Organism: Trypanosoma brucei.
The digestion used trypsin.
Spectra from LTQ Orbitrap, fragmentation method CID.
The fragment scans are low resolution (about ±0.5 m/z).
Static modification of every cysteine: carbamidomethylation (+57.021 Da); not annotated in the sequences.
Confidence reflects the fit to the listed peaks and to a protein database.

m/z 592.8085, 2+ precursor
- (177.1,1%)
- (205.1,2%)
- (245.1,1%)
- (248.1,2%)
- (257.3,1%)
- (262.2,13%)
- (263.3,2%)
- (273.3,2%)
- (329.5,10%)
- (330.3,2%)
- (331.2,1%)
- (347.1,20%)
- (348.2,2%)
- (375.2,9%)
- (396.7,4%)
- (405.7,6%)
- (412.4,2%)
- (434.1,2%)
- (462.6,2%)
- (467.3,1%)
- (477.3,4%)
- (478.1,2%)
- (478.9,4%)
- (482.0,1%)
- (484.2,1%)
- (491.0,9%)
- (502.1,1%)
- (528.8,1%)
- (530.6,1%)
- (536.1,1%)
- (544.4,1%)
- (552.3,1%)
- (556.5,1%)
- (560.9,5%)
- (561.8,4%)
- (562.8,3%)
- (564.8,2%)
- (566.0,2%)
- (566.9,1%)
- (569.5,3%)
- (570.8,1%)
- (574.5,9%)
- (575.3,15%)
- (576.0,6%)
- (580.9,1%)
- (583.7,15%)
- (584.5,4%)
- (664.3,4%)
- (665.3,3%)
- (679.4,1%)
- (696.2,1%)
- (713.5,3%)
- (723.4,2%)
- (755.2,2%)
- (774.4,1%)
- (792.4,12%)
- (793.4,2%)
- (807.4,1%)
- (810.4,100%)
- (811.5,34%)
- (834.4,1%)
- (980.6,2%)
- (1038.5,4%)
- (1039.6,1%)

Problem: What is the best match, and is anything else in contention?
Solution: GFGIPDGEHKK
Certainty: secure, 99%

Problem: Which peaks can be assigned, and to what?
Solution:
y_6	713.5
y_7 +P	810.4
y_7^2	405.7
y_9 +GI	980.6
y_9^2	491.0
b_2 +GF	205.1
b_3 +G	262.2
b_4 +I	375.2
b_10	1038.5
y_7-18	792.4
y_7-18^2	396.7
a_4	347.1
parent-18^2	583.7
y_7 13C	811.5
b_10 13C	1039.6